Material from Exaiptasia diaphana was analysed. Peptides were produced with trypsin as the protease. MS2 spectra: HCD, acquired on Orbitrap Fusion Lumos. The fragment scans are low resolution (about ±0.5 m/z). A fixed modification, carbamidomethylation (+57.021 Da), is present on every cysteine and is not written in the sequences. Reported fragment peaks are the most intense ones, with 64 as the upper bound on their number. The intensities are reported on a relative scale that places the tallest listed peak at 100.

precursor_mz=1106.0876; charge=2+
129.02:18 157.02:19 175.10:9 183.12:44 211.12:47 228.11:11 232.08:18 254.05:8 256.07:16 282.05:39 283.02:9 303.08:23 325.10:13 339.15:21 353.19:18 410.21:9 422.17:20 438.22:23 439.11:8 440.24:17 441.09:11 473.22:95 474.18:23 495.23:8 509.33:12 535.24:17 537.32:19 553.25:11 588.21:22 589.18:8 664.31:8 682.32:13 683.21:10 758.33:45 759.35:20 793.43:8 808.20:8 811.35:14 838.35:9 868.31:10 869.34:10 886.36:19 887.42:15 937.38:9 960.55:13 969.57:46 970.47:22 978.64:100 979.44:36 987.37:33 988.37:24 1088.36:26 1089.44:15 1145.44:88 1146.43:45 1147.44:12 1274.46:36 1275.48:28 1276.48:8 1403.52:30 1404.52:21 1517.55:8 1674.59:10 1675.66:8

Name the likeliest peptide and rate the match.
GVVPLAGTLEEGTTQGLDGLAGR
Match probability: 99%

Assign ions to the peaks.
129.02,a2
157.02,b2 or y1-H2O
175.10,y1
228.11,a3
232.08,y2
256.07,b3
303.08,y3
325.10,a4
353.19,b4
438.22,a5
473.22,y5
474.18,y5 isotope
537.32,b6
588.21,y6
589.18,y6 isotope
758.33,y8
759.35,y8 isotope
868.31,y9-H2O
886.36,y9
937.38,b10
969.57,y20-H2O²⁺
978.64,y20²⁺
987.37,y10
988.37,y10 isotope
1088.36,y11
1089.44,y11 isotope
1145.44,y12
1146.43,y12 isotope
1274.46,y13
1275.48,y13 isotope
1403.52,y14
1404.52,y14 isotope
1674.59,y17
1675.66,y17 isotope

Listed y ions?
y1, y2, y3, y5, y6, y8, y9, y10, y11, y12, y13, y14, y17 and y20.